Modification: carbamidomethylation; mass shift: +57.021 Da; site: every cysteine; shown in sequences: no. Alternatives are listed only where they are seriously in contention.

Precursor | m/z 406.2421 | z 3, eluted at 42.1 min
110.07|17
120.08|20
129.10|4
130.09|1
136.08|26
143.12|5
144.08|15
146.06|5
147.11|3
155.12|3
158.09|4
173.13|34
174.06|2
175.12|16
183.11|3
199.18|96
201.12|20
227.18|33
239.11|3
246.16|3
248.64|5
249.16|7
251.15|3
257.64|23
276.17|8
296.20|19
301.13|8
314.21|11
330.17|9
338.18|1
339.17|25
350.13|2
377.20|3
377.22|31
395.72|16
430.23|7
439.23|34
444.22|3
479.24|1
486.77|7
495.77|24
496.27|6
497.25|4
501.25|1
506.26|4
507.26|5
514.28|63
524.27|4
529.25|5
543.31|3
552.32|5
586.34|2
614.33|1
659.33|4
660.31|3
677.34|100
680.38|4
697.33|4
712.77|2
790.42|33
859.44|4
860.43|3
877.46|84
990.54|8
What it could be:
1. ILLSIYHTTR (99%)
PTMs: none | Chemical formula: C56H93N15O15 | Theoretical neutral mass: 1215.6976 Da | Precursor mass error: +5.7 ppm | Explained intensity: 88% | Observed mass: 1215.704 Da
Fragment assignments:
110.07  Imm-H
136.08  Imm-Y
158.09  y1-NH3+
173.13  internal-LS-CO
175.12  y1+
183.11  internal-LS-H2O
199.18  a2+
201.12  internal-LS
227.18  b2+
239.11  internal-HT
248.64  y4-H2O++
257.64  y4++
276.17  y2+
296.20  internal-LLS-H2O
301.13  internal-YH
314.21  internal-LLS
330.17  y5-H2O++
339.17  y5++
377.22  y3+
395.72  y6++
430.23  y7-H2O++
439.23  y7++
486.77  y8-H2O++
495.77  y8++
496.27  y4-H2O+
497.25  y4-NH3+
501.25  internal-SIYH
514.28  y4+
543.31  y9-H2O++
552.32  y9++
659.33  y5-H2O+
660.31  y5-NH3+
677.34  y5+
790.42  y6+
859.44  y7-H2O+
860.43  y7-NH3+
877.46  y7+
990.54  y8+

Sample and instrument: The analysed material came from Homo sapiens. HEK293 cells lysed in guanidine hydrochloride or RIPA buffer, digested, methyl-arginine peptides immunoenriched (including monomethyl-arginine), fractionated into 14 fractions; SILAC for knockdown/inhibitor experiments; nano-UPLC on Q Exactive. Sample conditions: strain: HEK293; material: cells; fraction: 13. The proteins were cleaved with trypsin. Fragmentation was carried out by HCD.